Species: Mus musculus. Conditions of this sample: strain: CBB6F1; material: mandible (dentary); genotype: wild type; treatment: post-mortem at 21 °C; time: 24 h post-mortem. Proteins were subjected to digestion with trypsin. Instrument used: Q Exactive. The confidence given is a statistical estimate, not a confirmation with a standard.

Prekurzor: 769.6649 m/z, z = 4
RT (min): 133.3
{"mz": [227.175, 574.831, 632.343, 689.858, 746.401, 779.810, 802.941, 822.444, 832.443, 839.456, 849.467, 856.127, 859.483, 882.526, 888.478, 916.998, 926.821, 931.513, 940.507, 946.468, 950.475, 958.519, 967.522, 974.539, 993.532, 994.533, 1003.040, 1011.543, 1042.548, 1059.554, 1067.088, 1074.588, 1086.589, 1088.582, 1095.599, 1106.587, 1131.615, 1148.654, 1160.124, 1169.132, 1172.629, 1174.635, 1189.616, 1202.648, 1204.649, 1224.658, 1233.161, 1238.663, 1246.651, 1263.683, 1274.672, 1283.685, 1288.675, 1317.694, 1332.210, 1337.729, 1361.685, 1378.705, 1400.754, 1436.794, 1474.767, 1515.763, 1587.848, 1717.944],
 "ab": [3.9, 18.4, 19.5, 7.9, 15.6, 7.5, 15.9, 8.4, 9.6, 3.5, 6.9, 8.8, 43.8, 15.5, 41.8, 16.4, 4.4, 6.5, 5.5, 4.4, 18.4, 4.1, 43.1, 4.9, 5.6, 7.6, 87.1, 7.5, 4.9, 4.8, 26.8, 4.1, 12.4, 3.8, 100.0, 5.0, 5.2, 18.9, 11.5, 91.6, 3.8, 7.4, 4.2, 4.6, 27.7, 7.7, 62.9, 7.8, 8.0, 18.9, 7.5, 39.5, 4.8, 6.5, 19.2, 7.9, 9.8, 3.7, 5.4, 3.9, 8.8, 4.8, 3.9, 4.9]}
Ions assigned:
ion	m/z
b2+	227.175
y10++	574.831
y11++	632.343
y12++	689.858
y13++	746.401
y14++	802.941
y23+++	822.444
y7-NH3+	832.443
y7+	849.467
y24+++	856.127
y15++	859.483
y25+++	888.478
y16++	916.998
y26+++	926.821
y8-NH3+	931.513
y17-H2O++	958.519
y17++	967.522
y18-NH3++	994.533
y18++	1003.040
y19++	1067.088
y20-H2O++	1086.589
y20++	1095.599
y10+	1148.654
y21-H2O++	1160.124
y21++	1169.132
y22++	1204.649
y23-NH3++	1224.658
y23++	1233.161
y11-NH3+	1246.651
y11+	1263.683
y24-H2O++	1274.672
y24++	1283.685
y25++	1332.210
y12-NH3+	1361.685
y12+	1378.705
y13-NH3+	1474.767
y14-NH3+	1587.848
Matches:
* LLADPTGAFGKATDLLLDDSLVSLFGNRR, probability 99%
Modifications: none; Formula: C137H223N37O43; Monoisotopic mass: 3074.6400 Da; Share of listed intensity explained: 84%; Precursor neutral mass: 3074.630 Da; Stretches of unproven order: S20-V22, S23-R29